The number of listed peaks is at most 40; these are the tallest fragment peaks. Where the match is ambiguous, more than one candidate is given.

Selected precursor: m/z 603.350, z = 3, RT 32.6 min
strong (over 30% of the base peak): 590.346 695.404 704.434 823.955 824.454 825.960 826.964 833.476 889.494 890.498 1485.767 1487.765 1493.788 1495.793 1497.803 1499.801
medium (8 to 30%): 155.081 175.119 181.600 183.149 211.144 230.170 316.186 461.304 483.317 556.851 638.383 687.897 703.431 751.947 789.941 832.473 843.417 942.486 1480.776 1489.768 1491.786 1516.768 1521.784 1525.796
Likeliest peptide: [+304.2071]-EK[+304.2071]VFYNIMR, highly likely, 90%
Monoisotopic mass: 1807.0312 Da; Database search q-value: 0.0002; Protein: Epoxide hydrolase 1 (Ephx1, Q9D379); Protein positions: 287-295; Neutral mass: 1807.028 Da; Residues the ladder does not order: none
Interpreted peaks:
- y1, 175.119
- b3^2, 483.317
- b4^2, 556.851
- b5^2, 638.383
- y8^2, 687.897
- b6^2, 695.404
- b7^2, 751.947
- y6, 843.417
- y7, 942.486

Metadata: The material is from Mus musculus. Protease: trypsin. Fragmentation: HCD; instrument: Orbitrap Eclipse.